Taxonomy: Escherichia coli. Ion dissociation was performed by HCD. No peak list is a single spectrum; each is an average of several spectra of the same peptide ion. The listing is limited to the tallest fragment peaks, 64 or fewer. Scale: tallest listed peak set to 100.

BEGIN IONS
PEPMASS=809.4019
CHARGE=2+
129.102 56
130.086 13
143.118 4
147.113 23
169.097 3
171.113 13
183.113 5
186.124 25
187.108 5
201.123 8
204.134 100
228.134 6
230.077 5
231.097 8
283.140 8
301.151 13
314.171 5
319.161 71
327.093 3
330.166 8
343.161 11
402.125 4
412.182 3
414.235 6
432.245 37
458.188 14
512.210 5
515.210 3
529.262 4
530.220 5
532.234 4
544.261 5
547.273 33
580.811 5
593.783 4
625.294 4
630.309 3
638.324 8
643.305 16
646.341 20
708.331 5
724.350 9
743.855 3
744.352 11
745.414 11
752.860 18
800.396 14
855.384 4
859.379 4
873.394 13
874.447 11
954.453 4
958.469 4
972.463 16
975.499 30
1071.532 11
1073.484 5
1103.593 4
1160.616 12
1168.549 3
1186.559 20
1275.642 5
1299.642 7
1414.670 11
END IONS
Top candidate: LGGDDGKTEVVDIDGK [0.99]
Mods: none | Molecular formula: C67H112N18O28 | Calculated mass: 1616.7893 Da | Matched intensity: 91% | Species: Escherichia coli
What each peak is:
- y_1 +K, 147.113
- y_2 +G, 204.134
- y_3 +D, 319.161
- y_4 +I, 432.245
- y_5 +D, 547.273
- y_6 +V, 646.341
- y_7 +V, 745.414
- y_8 +E, 874.447
- y_9 +T, 975.499
- y_10 +K, 1103.593
- y_11 +G, 1160.616
- y_11^2, 580.811
- y_12 +D, 1275.642
- y_12^2, 638.324
- y_14^2 +GD, 724.350
- y_15^2 +G, 752.860
- b_2 +LG, 171.113
- b_3 +G, 228.134
- b_4 +D, 343.161
- b_5 +D, 458.188
- b_6 +G, 515.210
- b_7 +K, 643.305
- b_8 +T, 744.352
- b_9 +E, 873.394
- b_10 +V, 972.463
- b_11 +V, 1071.532
- b_12 +D, 1186.559
- b_12^2, 593.783
- b_13 +I, 1299.642
- b_14 +D, 1414.670
- y_1-H2O, 129.102
- y_1-NH3, 130.086
- y_2-H2O, 186.124
- y_2-NH3, 187.108
- y_3-H2O, 301.151
- y_4-H2O, 414.235
- y_5-H2O, 529.262
- y_9-NH3, 958.469
- y_15-H2O^2, 743.855
- b_7-H2O, 625.294
- b_9-H2O, 855.384
- b_10-H2O, 954.453
- b_12-H2O, 1168.549
- a_2, 143.118
- prec-H2O^2, 800.396
- internal GGD, 230.077
- internal TE, 231.097
- internal VVD, 314.171
- internal TEV, 330.166